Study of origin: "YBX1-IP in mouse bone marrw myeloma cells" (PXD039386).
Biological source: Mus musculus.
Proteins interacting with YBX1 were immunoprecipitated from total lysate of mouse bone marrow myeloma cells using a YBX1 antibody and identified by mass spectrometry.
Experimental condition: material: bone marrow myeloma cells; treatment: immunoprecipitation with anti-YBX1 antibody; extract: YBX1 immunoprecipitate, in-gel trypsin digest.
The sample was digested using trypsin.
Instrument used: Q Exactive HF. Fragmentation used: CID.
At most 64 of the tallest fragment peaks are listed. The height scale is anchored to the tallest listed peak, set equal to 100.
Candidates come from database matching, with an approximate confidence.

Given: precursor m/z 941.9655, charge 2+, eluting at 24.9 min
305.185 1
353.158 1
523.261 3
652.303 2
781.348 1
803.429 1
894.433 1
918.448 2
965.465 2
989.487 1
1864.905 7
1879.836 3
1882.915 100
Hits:
  HSQAVEELADQLE[+57.0215]QTK, probability 0.20
  HSQAVEELADQLEQTK[+57.0215], probability 0.15
Too few site-determining ions to place the modification firmly.
Measured neutral mass: 1881.916 Da
Fragment annotation for the first candidate:
m/z 353.158: b3
m/z 523.261: b5
m/z 652.303: b6
m/z 781.348: b7
m/z 803.429: y6
m/z 894.433: b8
m/z 918.448: y7
m/z 965.465: b9
m/z 989.487: y8
m/z 1882.915: prec